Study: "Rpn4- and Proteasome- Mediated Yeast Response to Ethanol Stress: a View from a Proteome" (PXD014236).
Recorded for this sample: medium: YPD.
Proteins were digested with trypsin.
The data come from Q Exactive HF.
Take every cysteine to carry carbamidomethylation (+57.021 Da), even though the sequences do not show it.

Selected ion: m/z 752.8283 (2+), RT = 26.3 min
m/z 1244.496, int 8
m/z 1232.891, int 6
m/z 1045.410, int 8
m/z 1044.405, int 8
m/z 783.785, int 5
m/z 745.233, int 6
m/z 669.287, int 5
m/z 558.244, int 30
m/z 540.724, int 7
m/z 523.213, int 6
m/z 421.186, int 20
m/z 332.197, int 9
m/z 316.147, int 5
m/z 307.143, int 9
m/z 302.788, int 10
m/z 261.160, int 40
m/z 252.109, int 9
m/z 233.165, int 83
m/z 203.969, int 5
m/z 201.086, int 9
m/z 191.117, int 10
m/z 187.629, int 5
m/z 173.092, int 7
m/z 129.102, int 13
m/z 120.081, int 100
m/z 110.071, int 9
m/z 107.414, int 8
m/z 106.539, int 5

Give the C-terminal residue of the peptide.
The residue is lysine (K).

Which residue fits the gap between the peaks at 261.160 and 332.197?
The observed gap, 71.037, agrees with the residue mass of alanine (A), 71.037.

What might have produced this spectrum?
LFAENDQEHNCK
Match confidence: 99%

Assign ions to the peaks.
imm H at 110.071; imm F at 120.081; y1-H2O at 129.102; internal AE-CO at 173.092; internal AE at 201.086; a2 at 233.165; internal HN at 252.109; b2 at 261.160; y2 at 307.143; b3 at 332.197; y3 at 421.186; y4 at 558.244; y10 at 1244.496